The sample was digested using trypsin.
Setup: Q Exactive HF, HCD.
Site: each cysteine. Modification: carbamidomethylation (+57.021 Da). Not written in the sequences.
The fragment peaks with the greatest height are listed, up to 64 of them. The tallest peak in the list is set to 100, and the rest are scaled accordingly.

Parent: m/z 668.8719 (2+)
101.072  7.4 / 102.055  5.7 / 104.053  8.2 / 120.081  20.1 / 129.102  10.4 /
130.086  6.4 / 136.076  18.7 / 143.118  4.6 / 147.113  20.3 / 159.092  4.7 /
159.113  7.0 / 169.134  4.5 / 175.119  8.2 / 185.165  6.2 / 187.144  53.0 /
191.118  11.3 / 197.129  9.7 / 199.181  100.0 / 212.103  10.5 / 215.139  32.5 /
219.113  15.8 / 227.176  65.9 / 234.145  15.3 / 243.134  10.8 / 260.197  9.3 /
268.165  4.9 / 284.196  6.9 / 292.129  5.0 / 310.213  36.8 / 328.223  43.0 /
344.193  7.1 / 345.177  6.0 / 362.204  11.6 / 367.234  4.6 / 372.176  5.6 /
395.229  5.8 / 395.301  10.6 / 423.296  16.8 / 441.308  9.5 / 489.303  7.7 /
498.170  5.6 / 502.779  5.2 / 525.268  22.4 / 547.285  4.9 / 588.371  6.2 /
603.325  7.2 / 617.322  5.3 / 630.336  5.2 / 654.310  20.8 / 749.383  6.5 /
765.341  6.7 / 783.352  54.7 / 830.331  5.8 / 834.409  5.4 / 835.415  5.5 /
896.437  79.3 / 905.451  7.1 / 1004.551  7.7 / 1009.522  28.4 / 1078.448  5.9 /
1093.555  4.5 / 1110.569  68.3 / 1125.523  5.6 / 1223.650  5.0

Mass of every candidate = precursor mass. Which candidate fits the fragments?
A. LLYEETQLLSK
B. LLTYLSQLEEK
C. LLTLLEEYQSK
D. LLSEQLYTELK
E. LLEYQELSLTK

C, namely LLTLLEEYQSK. b and y ions matched: 7 for A, 6 for B, 13 for C, 5 for D and 4 for E.

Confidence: 99%
Annotation: 101.072 Imm-Q, 102.055 Imm-E, 129.102 y1-H2O, 130.086 y1-NH3, 136.076 Imm-Y, 147.113 y1, 187.144 LT-CO internal, 197.129 LT-H2O internal, 199.181 a2, 215.139 LT internal, 227.176 b2, 234.145 y2, 243.134 LE internal, 292.129 YQ internal, 310.213 b3-H2O, 328.223 b3, 344.193 y3-H2O, 345.177 y3-NH3, 362.204 y3, 372.176 LEE internal, 423.296 b4-H2O, 441.308 b4, 525.268 y4, 603.325 y10-H2O 2+, 654.310 y5, 765.341 y6-H2O, 783.352 y6, 896.437 y7, 1009.522 y8, 1110.569 y9, 1223.650 y10